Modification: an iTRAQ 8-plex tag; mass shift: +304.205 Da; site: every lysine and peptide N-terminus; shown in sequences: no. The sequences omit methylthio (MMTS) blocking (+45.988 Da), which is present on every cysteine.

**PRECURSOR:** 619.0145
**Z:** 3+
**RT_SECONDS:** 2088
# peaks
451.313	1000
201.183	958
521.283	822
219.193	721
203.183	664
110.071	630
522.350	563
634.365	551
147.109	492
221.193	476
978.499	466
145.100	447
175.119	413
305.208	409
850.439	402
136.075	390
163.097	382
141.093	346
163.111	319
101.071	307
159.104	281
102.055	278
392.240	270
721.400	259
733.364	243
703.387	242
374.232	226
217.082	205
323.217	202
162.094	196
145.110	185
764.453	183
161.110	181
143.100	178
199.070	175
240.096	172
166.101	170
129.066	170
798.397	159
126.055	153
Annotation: 101.071 Q immonium; 102.055 E immonium; 305.208 cleaved tag; 392.240 b1; 451.313 y1; 521.283 b2; 522.350 y2; 634.365 b3; 703.387 b4-H2O; 721.400 b4; 764.453 y4; 850.439 b5; 978.499 b6
Sequences that fit:
* SEISEQLNQAK (confidence 99%)
Elemental formula: C65[13C]14H135N21[15N]2O27
Theoretical neutral mass: 1854.0308 Da
Error: -4.9 ppm
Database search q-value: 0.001
Measured neutral mass: 1854.022 Da

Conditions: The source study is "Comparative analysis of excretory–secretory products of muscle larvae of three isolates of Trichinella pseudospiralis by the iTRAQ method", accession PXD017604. The sample under study is from Trichinella pseudospiralis. Proteins were subjected to digestion with trypsin. Analysis was carried out on Q Exactive.